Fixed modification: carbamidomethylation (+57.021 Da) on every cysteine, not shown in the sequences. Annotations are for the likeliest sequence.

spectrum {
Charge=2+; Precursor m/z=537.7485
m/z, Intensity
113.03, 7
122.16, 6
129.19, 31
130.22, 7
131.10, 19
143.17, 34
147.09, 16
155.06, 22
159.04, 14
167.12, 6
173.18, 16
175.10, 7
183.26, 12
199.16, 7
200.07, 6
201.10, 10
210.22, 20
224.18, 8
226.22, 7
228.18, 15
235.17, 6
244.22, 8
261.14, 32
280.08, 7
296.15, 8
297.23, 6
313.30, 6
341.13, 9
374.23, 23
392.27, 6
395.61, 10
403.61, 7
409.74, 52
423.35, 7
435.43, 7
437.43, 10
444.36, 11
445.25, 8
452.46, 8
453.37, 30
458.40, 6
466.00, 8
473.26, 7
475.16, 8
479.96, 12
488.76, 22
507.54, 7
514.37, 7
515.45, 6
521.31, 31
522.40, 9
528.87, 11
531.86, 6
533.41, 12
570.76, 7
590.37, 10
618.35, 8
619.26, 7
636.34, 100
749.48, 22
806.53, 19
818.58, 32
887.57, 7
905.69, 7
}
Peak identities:
mz,ion
147.09,y1 +K
521.31,y5
261.14,y5^2
636.34,y6 +D
159.04,b2 +AS
129.19,y1-18
618.35,y6-18
818.58,y8-98
409.74,y8-98^2
453.37,y9-98^2
341.13,b4-98
131.10,a2
244.22,a3
488.76,parent-98^2
528.87,parent-18^2
522.40,y5 iso1
Potential peptides: {"ASLS[+79.9663]DIGFGK": "likely", "ASS[+79.9663]LDIGFGK": "unlikely"}
Observed mass: 1073.482 Da

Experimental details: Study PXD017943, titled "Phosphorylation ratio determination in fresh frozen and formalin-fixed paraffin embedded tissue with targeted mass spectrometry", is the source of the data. Species of origin: Homo sapiens. The sample: material: formalin-fixed paraffin-embedded brain tissue; clinical group: glioblastoma multiforme. Instrument: Orbitrap Fusion Lumos. Fragment masses are of low resolution, good to about 0.5 m/z.